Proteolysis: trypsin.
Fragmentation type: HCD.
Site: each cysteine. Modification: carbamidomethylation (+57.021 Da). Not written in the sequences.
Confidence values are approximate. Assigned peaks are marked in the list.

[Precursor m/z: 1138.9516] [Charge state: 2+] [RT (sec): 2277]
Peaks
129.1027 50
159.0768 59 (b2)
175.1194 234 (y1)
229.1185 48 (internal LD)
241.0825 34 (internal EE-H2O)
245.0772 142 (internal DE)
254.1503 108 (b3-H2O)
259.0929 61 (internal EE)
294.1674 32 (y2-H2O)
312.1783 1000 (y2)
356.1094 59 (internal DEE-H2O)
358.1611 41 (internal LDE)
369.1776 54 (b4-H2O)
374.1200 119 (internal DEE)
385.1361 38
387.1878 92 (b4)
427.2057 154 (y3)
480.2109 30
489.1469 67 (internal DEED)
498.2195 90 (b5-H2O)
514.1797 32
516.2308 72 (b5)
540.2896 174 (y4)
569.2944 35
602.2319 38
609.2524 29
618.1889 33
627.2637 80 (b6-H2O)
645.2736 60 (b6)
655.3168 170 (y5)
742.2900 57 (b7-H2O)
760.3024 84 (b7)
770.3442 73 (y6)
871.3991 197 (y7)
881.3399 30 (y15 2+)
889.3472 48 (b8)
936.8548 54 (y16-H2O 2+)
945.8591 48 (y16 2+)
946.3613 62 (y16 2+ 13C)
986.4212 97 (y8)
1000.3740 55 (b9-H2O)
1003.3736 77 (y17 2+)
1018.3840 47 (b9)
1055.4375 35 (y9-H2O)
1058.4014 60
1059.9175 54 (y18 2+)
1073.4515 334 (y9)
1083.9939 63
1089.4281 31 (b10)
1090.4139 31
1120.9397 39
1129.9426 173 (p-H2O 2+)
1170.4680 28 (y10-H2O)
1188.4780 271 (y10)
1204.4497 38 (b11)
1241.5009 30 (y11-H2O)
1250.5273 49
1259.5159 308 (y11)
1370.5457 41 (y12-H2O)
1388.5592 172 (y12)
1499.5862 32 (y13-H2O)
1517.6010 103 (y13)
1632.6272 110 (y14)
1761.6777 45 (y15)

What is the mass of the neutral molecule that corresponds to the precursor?
2275.889 Da, found by subtracting 1.00728 from the m/z and multiplying the difference by 2.

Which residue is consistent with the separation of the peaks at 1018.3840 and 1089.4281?
Peak-to-peak difference 71.0441; matches alanine (A), residue mass 71.0371.

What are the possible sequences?
GTLDEEDEEADSDTDDIDHR (high, 99%)

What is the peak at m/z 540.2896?
m/z 540.2896, ion y4, the last 4 residues (IDHR), charge 1+.

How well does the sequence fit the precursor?
Compared with the calculated m/z (1138.9491), the error amounts to +2.2 ppm.